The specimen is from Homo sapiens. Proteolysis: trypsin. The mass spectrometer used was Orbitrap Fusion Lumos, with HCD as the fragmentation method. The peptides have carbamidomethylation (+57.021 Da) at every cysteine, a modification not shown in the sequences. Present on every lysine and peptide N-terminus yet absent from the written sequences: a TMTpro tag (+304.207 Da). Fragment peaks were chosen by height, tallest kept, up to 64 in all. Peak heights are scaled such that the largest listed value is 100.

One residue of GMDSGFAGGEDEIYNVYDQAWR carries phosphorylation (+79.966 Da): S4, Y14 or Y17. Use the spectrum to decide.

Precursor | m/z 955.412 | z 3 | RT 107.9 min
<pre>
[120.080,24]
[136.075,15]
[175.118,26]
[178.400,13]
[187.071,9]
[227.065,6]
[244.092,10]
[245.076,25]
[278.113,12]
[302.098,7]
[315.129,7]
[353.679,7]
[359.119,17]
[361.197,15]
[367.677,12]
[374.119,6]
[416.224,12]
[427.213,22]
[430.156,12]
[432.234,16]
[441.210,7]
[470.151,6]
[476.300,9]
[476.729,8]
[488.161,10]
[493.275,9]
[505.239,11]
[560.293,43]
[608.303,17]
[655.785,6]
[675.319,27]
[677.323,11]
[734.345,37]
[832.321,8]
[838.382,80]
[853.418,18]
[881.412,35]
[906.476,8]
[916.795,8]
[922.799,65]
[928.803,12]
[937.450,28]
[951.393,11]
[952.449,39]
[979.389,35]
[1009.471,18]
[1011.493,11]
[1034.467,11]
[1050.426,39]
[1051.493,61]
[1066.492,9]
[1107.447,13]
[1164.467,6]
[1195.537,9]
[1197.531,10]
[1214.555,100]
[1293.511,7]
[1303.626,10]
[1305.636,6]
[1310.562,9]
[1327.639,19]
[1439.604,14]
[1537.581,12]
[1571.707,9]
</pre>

The modification resides on S4; written in full, GMDS(+79.97)GFAGGEDEIYNVYDQAWR. What is seen for b6 at 979.389, b7 at 1050.426 and y9 at 1214.555 fits S4 and does not fit Y14. The ions y6 at 838.382, y8 at 1051.493 and y9 at 1214.555 fit S4 and not Y17.

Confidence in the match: 99%
Assignments:
175.12: y1
361.20: y2
432.23: y3
560.29: y4
675.32: y5
838.38: y6
937.45: y7
1051.49: y8
1214.56: y9
1327.64: y10
1571.71: y12
493.28: b2
608.30: b3
832.32: b5
979.39: b6
1050.43: b7
1107.45: b8
1164.47: b9
1293.51: b10
1537.58: b12
1034.47: y8-NH3
1197.53: y9-NH3
677.32: b4-H3PO4
734.35: b5-H3PO4
881.41: b6-H3PO4
952.45: b7-H3PO4
1009.47: b8-H3PO4
1066.49: b9-H3PO4
1195.54: b10-H3PO4
1310.56: b11-H3PO4
1439.60: b12-H3PO4
951.39: a6
187.07: int. GE
227.07: int. ED-H2O
244.09: int. DQ
245.08: int. ED
278.11: int. YN
302.10: int. GED
315.13: int. DQA
359.12: int. GGED
374.12: int. EDE
120.08: Imm-F
136.08: Imm-Y